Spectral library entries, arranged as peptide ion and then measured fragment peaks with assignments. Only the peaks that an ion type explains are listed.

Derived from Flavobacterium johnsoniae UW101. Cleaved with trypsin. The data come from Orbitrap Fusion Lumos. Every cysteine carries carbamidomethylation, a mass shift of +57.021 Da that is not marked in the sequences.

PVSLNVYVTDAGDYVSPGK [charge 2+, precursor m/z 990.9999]
169.133  664 [a2]
173.128  93 [SL-CO internal]
197.128  356 [b2]
201.123  117 [SL internal]
204.134  232 [y2]
263.139  98 [VY internal]
266.150  313 [b3-H2O]
284.161  702 [b3]
301.187  1000 [y3]
315.167  225 [SLN internal]
369.249  104 [a4]
370.208  145 [y4-H2O]
377.182  173 [NVY internal]
379.234  219 [b4-H2O]
388.220  902 [y4]
397.245  136 [b4]
414.236  184 [VSLN internal]
487.288  175 [y5]
494.262  441 [b5-NH3]
511.288  355 [b5]
582.361  97 [a6]
593.332  147 [b6-NH3]
610.357  383 [b6]
650.351  209 [y6]
822.398  199 [y8]
893.437  287 [y9]
1008.465  206 [y10]
1109.513  376 [y11]
1208.585  281 [y12]
1371.645  470 [y13]
1470.712  140 [y14]
1584.754  121 [y15]
How sure: 0.99

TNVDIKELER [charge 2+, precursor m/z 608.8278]
175.118  249 [y1]
186.123  64 [NV-CO internal]
188.102  62 [a2]
198.087  62 [b2-H2O]
214.118  46 [NV internal]
216.097  997 [b2]
315.165  117 [b3]
329.145  47 [NVD internal]
337.694  54 [y5^2]
394.237  130 [y6^2]
413.164  77 [b4-NH3]
417.244  182 [y3]
430.192  232 [b4]
451.749  71 [y7^2]
501.284  206 [y8^2]
546.287  345 [y4]
558.304  100 [y9^2]
558.807  130 [y9^2 isotope]
599.823  59 [precursor-H2O^2]
600.318  107 [precursor-NH3^2]
674.380  599 [y5]
787.463  547 [y6]
884.480  61 [y7-H2O]
885.471  69 [y7-NH3]
902.490  1000 [y7]
1001.557  504 [y8]
How sure: 0.99